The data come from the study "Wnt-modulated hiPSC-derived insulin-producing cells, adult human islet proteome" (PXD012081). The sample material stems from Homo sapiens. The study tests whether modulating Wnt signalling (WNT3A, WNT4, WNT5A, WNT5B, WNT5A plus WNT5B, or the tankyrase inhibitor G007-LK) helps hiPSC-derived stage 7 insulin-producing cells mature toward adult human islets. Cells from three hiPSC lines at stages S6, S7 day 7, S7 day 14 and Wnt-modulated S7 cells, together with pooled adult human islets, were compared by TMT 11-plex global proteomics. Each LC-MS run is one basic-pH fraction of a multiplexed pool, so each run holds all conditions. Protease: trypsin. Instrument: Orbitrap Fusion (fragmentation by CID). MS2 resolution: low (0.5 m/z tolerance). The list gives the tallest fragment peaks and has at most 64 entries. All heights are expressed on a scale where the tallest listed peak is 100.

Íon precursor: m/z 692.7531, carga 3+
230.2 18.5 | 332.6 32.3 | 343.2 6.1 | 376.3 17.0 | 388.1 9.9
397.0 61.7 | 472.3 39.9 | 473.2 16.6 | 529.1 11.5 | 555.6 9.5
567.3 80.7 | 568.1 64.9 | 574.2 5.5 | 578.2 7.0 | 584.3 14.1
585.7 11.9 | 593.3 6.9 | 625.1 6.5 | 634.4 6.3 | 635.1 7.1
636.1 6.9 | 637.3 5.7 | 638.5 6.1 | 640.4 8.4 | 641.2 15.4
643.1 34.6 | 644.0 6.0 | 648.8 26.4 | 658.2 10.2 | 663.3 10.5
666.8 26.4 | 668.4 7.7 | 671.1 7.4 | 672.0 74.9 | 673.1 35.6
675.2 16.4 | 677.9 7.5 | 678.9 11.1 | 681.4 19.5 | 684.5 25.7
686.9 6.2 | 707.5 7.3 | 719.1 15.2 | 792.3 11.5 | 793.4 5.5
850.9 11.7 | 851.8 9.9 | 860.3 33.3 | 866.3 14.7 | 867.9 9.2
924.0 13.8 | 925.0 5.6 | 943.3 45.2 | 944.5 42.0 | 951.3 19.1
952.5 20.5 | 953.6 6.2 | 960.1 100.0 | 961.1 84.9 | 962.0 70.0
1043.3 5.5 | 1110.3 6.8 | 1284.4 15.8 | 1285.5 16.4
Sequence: (+229.16)-LK(+229.16)QDILDEMRK(+229.16)
Match confidence: 0.99
Modified residues: a TMT 6/10/11-plex tag on the N-terminus, a TMT 6/10/11-plex tag on K2 and a TMT 6/10/11-plex tag on K11
Theoretical neutral mass: 2075.2381 Da
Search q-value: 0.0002
From protein: Protein enabled homolog (ENAH, Q8N8S7)
Protein's organism: Homo sapiens
Observed mass: 2075.237 Da
Identified fragments:
332.6,y3^2
343.2,b1
376.3,y1
397.0,y4^2
472.3,b4^2
529.1,b5^2
567.3,y7^2
585.7,b6^2
625.1,y8^2
643.1,b7^2
663.3,y3
686.9,prec-H2O^3
707.5,b8^2
792.3,y4
793.4,y4 isotope
850.9,b10^2
867.9,y10^2